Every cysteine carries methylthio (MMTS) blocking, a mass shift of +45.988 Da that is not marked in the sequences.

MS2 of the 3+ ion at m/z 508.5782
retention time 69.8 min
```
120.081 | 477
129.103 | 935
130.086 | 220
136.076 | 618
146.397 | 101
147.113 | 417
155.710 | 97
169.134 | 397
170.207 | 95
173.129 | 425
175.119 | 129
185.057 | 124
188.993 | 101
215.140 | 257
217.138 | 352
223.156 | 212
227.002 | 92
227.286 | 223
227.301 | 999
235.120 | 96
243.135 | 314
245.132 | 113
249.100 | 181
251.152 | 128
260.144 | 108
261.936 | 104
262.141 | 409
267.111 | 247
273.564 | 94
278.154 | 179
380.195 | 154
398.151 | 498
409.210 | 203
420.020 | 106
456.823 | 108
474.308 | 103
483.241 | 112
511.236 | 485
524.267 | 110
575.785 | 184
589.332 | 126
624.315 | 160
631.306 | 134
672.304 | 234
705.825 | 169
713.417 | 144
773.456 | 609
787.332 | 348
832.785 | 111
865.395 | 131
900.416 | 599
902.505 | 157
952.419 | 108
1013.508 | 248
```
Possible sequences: {"IMEHILDGSSYMK": "99%"}
Formula: C66H106N16O21S2
Calculated mass: 1522.7160 Da
Precursor error: -2.1 ppm
Explained intensity: 46%
Bonds covered: 9 of 12
Measured neutral mass: 1522.713 Da
Stretches of unproven order: G8-Y11
Peak assignments:
129.103  y1-H2O
130.086  y1-NH3
136.076  Imm-Y
147.113  y1
217.138  a2
245.132  b2
260.144  y2-H2O
278.154  y2
380.195  int EHI
398.151  int MEH
483.241  a4
511.236  b4
575.785  y10++
624.315  b5
631.306  y11-H2O++
672.304  y6
705.825  y12++
787.332  y7
900.416  y8
1013.508  y9

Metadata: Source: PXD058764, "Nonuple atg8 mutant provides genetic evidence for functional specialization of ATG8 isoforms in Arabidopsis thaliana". The sample was taken from Arabidopsis thaliana. Digestion was done with trypsin. Note that the data were acquired on Orbitrap Exploris 480 with HCD fragmentation.